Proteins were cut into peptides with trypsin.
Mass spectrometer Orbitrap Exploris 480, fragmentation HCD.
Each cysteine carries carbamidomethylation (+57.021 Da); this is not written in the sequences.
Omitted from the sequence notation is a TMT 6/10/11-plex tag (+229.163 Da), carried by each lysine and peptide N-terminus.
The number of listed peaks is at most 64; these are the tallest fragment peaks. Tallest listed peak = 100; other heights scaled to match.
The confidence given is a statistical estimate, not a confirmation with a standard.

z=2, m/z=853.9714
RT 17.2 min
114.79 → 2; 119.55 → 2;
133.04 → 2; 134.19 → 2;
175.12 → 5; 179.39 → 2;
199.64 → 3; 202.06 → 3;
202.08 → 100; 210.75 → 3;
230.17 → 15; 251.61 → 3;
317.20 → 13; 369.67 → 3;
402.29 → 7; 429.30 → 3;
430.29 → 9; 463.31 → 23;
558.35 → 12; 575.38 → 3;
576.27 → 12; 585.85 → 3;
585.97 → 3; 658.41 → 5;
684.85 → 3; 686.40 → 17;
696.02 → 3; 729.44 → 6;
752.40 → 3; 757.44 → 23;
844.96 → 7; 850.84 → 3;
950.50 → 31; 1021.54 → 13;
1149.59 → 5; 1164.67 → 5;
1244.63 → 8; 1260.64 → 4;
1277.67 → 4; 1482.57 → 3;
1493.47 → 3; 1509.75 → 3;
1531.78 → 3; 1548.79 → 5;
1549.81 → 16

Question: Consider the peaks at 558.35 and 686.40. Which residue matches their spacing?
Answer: The spacing of 128.05 matches glutamine (Q), whose residue mass is 128.06.

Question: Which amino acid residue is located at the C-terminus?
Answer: Lysine, symbol K.

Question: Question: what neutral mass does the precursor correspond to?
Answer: With 1.00728 as the proton mass, (m/z − 1.00728) × 2 = 1705.928 Da.

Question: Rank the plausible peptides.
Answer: SIQQAPTSSDSK 99%

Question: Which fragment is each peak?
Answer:
mz,ion
230.17,tag ion
317.20,b1
402.29,a2
430.29,b2
463.31,y2
558.35,b3
658.41,a4
686.40,b4
729.44,a5
752.40,y5
757.44,b5
844.96,p-H2O++
950.50,y7
1021.54,y8
1149.59,y9
1244.63,b10
1260.64,y10-NH3
1277.67,y10

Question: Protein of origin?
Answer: TonB-dependent receptor (EU348_17185, A0A411DR24, Chryseobacterium indologenes), residues 339 to 350 (not unique: other genes encoding it, 1).

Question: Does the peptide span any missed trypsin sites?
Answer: No missed cleavages.

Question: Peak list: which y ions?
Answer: y2, y5, y7, y8, y9 and y10.